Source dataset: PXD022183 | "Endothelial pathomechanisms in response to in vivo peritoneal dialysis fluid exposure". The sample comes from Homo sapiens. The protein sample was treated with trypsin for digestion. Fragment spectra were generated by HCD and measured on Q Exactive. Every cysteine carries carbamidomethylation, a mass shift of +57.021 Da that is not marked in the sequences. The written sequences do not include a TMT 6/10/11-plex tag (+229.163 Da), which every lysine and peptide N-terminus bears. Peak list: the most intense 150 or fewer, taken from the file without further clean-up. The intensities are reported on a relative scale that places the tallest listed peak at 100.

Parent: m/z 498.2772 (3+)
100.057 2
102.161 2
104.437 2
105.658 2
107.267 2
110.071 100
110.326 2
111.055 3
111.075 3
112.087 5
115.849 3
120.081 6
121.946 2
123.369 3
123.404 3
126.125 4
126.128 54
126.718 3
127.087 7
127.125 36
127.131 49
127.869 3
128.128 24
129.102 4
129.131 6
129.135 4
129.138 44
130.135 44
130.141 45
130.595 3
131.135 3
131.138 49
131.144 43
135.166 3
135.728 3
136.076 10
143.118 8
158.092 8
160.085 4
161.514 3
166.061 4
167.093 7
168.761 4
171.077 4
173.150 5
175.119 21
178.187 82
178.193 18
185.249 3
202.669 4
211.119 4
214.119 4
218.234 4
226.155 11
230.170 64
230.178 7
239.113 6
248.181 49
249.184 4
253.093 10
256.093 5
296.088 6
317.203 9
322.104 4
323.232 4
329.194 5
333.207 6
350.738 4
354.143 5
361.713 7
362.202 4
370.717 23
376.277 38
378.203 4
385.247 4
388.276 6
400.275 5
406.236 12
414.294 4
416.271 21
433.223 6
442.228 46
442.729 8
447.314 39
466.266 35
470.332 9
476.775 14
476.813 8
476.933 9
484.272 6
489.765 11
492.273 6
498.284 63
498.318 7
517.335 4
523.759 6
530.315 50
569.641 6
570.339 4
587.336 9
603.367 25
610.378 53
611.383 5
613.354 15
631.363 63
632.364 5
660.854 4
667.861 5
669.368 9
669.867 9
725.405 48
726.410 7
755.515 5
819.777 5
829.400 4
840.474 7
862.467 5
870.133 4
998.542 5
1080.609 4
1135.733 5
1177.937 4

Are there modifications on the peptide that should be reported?
Modifications to report: none.

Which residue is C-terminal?
Lysine, K.

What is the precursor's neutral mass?
From (m/z − 1.00728) × 3 we get 1491.810 Da.

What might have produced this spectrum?
SVNTHDYAK (confident)

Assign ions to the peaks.
  376.277 y1
  447.314 y2
  610.378 y3
  725.405 y4
  862.467 y5
  317.203 b1
  416.271 b2
  530.315 b3
  631.363 b4
  442.228 b6^2
  523.759 b7^2
  613.354 b4-18
  433.223 b6-18^2
  388.276 a2
  603.367 a4
  492.273 precursor-18^3
  211.119 TH-28 internal
  214.119 VN internal
  239.113 TH internal
  253.093 HD internal
  354.143 THD internal
  110.071 imm H
  136.076 imm Y
  230.170 tag ion
  126.125 reporter ion
  126.128 reporter ion
  127.125 reporter ion
  127.131 reporter ion
  128.128 reporter ion
  129.131 reporter ion
  129.135 reporter ion
  129.138 reporter ion
  130.135 reporter ion
  130.141 reporter ion
  131.135 reporter ion
  131.138 reporter ion
  131.144 reporter ion
  111.075 imm H isotope
  442.729 b6^2 isotope
  611.383 y3 isotope
  632.364 b4 isotope
  726.410 y4 isotope

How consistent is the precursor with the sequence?
Since the calculated m/z is 498.2769, the error works out to +0.7 ppm.

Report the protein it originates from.
Matrilin-2 (MATN2, O00339), residues 67 to 75.

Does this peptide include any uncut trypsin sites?
It has none.